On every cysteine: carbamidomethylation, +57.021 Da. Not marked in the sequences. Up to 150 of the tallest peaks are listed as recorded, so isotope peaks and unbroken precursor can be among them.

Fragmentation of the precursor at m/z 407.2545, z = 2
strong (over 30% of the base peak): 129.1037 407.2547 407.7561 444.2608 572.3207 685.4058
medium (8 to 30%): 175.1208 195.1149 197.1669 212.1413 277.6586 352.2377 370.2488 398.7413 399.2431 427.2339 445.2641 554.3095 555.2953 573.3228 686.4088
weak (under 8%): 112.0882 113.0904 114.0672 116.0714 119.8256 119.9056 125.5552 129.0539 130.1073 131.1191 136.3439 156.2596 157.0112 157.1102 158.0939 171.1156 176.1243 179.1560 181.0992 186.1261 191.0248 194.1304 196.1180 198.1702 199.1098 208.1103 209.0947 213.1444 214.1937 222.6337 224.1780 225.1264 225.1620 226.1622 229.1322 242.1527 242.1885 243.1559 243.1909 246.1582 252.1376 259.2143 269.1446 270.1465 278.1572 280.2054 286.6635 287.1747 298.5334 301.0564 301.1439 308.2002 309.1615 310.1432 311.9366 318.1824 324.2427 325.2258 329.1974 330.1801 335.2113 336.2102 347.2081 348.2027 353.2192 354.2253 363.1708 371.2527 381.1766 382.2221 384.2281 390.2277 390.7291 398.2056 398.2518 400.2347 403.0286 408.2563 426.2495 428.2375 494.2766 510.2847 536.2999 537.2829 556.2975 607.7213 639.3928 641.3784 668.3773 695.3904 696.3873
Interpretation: KLQPTAR (0.99)
Modified residues: none; Molecular formula: C35H64N12O10; Monoisotopic mass: 812.4868 Da; Precursor mass error: +9.3 ppm; Cleavages seen: 6 of 6; From protein: Dual specificity testis-specific protein kinase 2 (TESK2, Q96S53); Location: 326-332; Measured neutral mass: 812.494 Da; Order not fixed by the main ion series: none
Fragment assignments:
* 175.1208 = y1
* 246.1582 = y2
* 347.2081 = y3
* 444.2608 = y4
* 222.6337 = y4++
* 572.3207 = y5
* 286.6635 = y5++
* 685.4058 = y6
* 242.1885 = b2
* 370.2488 = b3
* 639.3928 = b6
* 157.1102 = y1-H2O
* 158.0939 = y1-NH3
* 229.1322 = y2-NH3
* 329.1974 = y3-H2O
* 330.1801 = y3-NH3
* 426.2495 = y4-H2O
* 427.2339 = y4-NH3
* 554.3095 = y5-H2O
* 555.2953 = y5-NH3
* 277.6586 = y5-H2O++
* 668.3773 = y6-NH3
* 224.1780 = b2-H2O
* 225.1620 = b2-NH3
* 352.2377 = b3-H2O
* 353.2192 = b3-NH3
* 214.1937 = a2
* 398.2518 = precursor-H2O++
* 398.7413 = precursor-NH3++
* 407.2547 = precursor++
* 171.1156 = PT-CO internal
* 181.0992 = PT-H2O internal
* 199.1098 = PT internal
* 242.1527 = LQ internal
* 252.1376 = PTA-H2O internal
* 270.1465 = PTA internal
* 398.2056 = QPTA internal
* 112.0882 = imm R-NH3
* 176.1243 = y1 iso1
* 243.1559 = LQ internal iso1
* 243.1909 = b2 iso1
* 278.1572 = y5-H2O++ iso1
* 354.2253 = b3-NH3 iso1
* 371.2527 = b3 iso1
* 399.2431 = precursor-NH3++ iso1
* 407.7561 = precursor++ iso1
* 408.2563 = precursor++ iso2
* 428.2375 = y4-NH3 iso1
* 445.2641 = y4 iso1
* 556.2975 = y5-NH3 iso1
* 573.3228 = y5 iso1
* 686.4088 = y6 iso1

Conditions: Sampled organism(s): Homo sapiens. Peptides were produced with trypsin as the protease. Fragmentation was carried out by HCD.